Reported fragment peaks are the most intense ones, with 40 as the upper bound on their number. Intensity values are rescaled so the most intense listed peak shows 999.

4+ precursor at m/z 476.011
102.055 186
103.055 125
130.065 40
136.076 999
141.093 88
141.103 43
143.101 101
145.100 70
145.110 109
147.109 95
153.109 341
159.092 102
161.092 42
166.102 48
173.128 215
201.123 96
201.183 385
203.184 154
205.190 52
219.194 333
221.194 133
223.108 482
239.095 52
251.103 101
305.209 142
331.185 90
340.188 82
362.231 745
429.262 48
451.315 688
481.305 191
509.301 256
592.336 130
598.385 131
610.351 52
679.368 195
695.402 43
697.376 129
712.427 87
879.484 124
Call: (itraq8)-GFTSLSYENFK(itraq8)
Confidence: 99%
Close rivals: none
Molecular formula: C74[13C]14H133N19[15N]2O25; Cleavages seen: 7 of 10; Observed mass: 1900.015 Da; Stretches of unproven order: L5-E8
Ion assignments: Y immonium (136.076); b1+ (362.231); y1+ (451.315); int. SY-CO (223.108); b2+ (509.301); int. SL-CO (173.128); b4-H2O+ (679.368); a2+ (481.305); E immonium (102.055); intact tag (305.209); y2+ (598.385); b3-H2O+ (592.336); b4+ (697.376); b6-H2O+ (879.484); int. SY (251.103); int. SL (201.123); y3+ (712.427); b3+ (610.351); y3-NH3+ (695.402)

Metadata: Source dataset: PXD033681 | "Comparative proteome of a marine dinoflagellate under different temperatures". Biological source: Prorocentrum donghaiense. The sample: material: cells; medium: K medium in filtered seawater (30 psu); itraq mix: 19, 22, 25 and 28 °C, two biological replicates each. The digest was prepared with trypsin. Instrument used: Q Exactive. Fragmentation used: HCD.